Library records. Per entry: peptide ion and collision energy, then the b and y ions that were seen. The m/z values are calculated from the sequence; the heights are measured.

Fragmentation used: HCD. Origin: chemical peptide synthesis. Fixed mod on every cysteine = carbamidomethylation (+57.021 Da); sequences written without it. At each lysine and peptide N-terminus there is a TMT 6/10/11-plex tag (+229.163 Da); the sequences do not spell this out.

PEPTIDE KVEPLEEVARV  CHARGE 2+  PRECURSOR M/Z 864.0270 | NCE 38
274.19 / 50 = y2
345.22 / 180 = y3
444.29 / 280 = y4
513.34 / 190 = b5 2+
573.34 / 290 = y5
577.86 / 480 = b6 2+
587.43 / 600 = b1
642.38 / 1000 = b7 2+
686.50 / 190 = b2
691.92 / 360 = b8 2+
702.38 / 50 = y6
727.44 / 180 = b9 2+
805.49 / 200 = b10 2+
815.54 / 490 = b3
912.51 / 620 = y8
1025.68 / 50 = b5
1041.56 / 230 = y9
1140.63 / 230 = y10
1154.72 / 140 = b6
1283.76 / 200 = b7
1382.83 / 50 = b8
1453.87 / 70 = b9

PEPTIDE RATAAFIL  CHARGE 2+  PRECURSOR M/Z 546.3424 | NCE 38
132.10 / 100 = y1
245.19 / 140 = y2
315.20 / 50 = b4 2+
350.72 / 430 = b5 2+
386.27 / 30 = b1
424.25 / 1000 = b6 2+
480.80 / 250 = b7 2+
558.36 / 10 = b3
629.39 / 50 = b4
700.43 / 360 = b5
847.50 / 550 = b6
960.58 / 30 = b7

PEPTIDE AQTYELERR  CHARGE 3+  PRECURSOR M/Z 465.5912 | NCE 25
166.11 / 1000 = y2 2+
175.12 / 350 = y1
287.18 / 420 = y4 2+
331.22 / 30 = y2
351.70 / 40 = y5 2+
429.27 / 100 = b2
460.26 / 130 = y3
530.31 / 310 = b3
547.78 / 30 = y8 2+
573.35 / 70 = y4
610.83 / 420 = b8 2+
693.38 / 130 = b4
702.39 / 50 = y5
822.42 / 270 = b5
935.50 / 30 = b6
1064.55 / 400 = b7

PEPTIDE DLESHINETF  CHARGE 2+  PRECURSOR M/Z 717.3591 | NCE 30
166.09 / 70 = y1
267.13 / 120 = y2
345.20 / 100 = b1
396.18 / 10 = y3
406.21 / 1000 = b5 2+
458.28 / 40 = b2
462.75 / 300 = b6 2+
510.22 / 30 = y4
519.77 / 800 = b7 2+
584.30 / 930 = b8 2+
587.32 / 190 = b3
623.30 / 10 = y5
634.82 / 410 = b9 2+
674.36 / 390 = b4
760.36 / 30 = y6
811.41 / 480 = b5
847.39 / 20 = y7
924.50 / 210 = b6
1038.54 / 20 = b7

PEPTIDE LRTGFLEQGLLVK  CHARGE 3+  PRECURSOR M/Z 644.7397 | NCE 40
250.18 / 40 = b2 2+
300.71 / 10 = b3 2+
329.22 / 30 = b4 2+
343.25 / 50 = b1
376.28 / 1000 = y1
402.75 / 110 = b5 2+
459.29 / 130 = b6 2+
475.34 / 950 = y2
499.36 / 30 = b2
523.81 / 440 = b7 2+
587.84 / 420 = b8 2+
588.43 / 610 = y3
616.35 / 800 = b9 2+
657.42 / 30 = b4
672.90 / 310 = b10 2+
701.51 / 130 = y4
729.44 / 120 = b11 2+
758.53 / 310 = y5
778.97 / 20 = b12 2+
795.48 / 10 = y12 2+
804.49 / 100 = b5
886.59 / 80 = y6
917.58 / 80 = b6
1015.63 / 40 = y7
1046.62 / 220 = b7
1128.72 / 10 = y8
1174.68 / 40 = b8
1231.70 / 180 = b9
1344.78 / 60 = b10
1457.87 / 30 = b11
1556.94 / 10 = b12

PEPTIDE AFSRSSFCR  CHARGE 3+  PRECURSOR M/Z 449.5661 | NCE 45
175.12 / 780 = y1
301.21 / 1000 = b1
335.15 / 240 = y2
346.21 / 140 = b4 2+
389.72 / 40 = b5 2+
406.70 / 10 = y6 2+
433.24 / 90 = b6 2+
448.28 / 430 = b2
450.21 / 20 = y7 2+
482.22 / 180 = y3
523.75 / 30 = y8 2+
535.31 / 180 = b3
569.25 / 250 = y4
656.28 / 400 = y5

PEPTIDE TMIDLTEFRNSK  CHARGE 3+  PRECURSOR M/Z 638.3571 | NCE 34
331.22 / 114 = b1
376.28 / 171 = y1
440.76 / 971 = y5 2+
462.26 / 86 = b2
463.31 / 114 = y2
575.34 / 86 = b3
577.35 / 200 = y3
612.35 / 1000 = y8 2+
668.86 / 57 = b9 2+
669.86 / 86 = y9 2+
690.37 / 514 = b4
726.41 / 86 = y10 2+
791.93 / 86 = y11 2+
803.45 / 86 = b5
904.50 / 57 = b6
1033.54 / 114 = b7